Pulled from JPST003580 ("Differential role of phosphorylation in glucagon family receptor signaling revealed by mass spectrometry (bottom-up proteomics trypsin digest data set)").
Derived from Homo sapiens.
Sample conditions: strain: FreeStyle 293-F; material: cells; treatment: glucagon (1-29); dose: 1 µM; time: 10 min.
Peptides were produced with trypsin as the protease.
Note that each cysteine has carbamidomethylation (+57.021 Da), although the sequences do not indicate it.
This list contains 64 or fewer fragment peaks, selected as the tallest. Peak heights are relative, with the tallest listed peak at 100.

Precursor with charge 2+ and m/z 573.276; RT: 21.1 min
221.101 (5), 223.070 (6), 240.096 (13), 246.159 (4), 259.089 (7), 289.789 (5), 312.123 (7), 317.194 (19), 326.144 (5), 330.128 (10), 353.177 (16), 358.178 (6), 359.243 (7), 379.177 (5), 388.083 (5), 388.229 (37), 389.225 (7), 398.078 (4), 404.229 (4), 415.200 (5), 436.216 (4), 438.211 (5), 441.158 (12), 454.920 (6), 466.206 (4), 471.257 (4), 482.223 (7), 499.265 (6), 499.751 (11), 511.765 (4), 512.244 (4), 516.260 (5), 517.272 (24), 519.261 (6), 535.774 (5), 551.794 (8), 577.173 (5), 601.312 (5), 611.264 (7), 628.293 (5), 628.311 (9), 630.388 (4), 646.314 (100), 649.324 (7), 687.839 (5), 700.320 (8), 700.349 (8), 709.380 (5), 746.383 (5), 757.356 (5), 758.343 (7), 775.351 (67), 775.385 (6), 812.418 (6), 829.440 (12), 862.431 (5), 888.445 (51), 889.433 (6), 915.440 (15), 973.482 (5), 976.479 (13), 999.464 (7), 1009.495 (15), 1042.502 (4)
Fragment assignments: {"246.159": "y2 +AR", "317.194": "y3 +A", "388.229": "y4 +A", "517.272": "y5 +E", "646.314": "y6 +E", "775.351": "y7 +E", "888.445": "y8 +L", "499.265": "y5-18", "628.311": "y6-18", "757.356": "y7-18", "758.343": "y7-17", "379.177": "y7-18^2+", "436.216": "y8-17^2+", "999.464": "y9-17", "499.751": "y9-18^2+", "240.096": "b2-18", "353.177": "b3-18", "482.223": "b4-18", "611.264": "b5-18", "330.128": "internal-EEA"}
ID: EQLEEEAAAR
How sure: 0.99
Modifications: none; Molecular formula: C46H76N14O20; Calculated monoisotopic mass: 1144.5360 Da; Share of listed intensity explained: 59%; Cleavages seen: 7 of 9; Observed mass: 1144.537 Da; Order not shown by the fragments: E1-Q2, A9-R10